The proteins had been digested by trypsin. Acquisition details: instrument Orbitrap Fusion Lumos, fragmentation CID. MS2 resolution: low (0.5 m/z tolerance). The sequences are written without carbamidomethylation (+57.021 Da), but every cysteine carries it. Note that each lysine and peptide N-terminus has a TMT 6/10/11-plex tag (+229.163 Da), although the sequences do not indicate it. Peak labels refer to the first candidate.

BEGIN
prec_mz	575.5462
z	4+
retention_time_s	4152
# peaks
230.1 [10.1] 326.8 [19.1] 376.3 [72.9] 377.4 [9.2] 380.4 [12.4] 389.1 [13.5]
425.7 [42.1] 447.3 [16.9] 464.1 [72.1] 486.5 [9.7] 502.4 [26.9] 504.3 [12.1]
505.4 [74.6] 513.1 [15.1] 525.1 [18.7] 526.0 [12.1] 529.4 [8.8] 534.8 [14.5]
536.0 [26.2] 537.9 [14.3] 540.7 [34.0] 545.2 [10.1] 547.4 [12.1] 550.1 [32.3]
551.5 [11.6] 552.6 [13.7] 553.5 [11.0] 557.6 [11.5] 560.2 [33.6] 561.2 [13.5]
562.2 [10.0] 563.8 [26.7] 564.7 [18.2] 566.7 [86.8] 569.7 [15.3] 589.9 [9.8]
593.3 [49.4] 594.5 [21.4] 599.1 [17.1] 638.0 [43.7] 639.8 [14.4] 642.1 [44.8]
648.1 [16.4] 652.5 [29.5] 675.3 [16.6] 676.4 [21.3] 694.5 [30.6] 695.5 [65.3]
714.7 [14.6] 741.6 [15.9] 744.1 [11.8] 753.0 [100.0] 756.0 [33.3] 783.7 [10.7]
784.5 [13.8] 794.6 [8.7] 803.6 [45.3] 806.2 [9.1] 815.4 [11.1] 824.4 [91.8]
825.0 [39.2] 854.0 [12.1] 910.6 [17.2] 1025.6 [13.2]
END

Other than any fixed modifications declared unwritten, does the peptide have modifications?
No, none.

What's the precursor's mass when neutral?
From (m/z − 1.00728) × 4 we get 2298.156 Da.

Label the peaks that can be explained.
{"326.8": "y(3)++", "376.3": "y(1)", "377.4": "y(1) isotope", "425.7": "y(8)+++", "464.1": "y(9)+++", "505.4": "y(2)", "537.9": "y(6)++", "550.1": "b(12)+++", "593.3": "b(3)", "638.0": "y(8)++", "642.1": "b(14)+++", "652.5": "y(3)", "676.4": "b(4)-H2O", "694.5": "b(4)", "695.5": "y(9)++", "753.0": "y(10)++", "756.0": "b(11)++", "803.6": "y(11)++", "815.4": "b(12)-H2O++", "824.4": "b(12)++", "854.0": "y(12)++", "910.6": "b(6)", "1025.6": "b(7)"}

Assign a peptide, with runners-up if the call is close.
SFETTDDSLREHFEK
Est. probability: 99%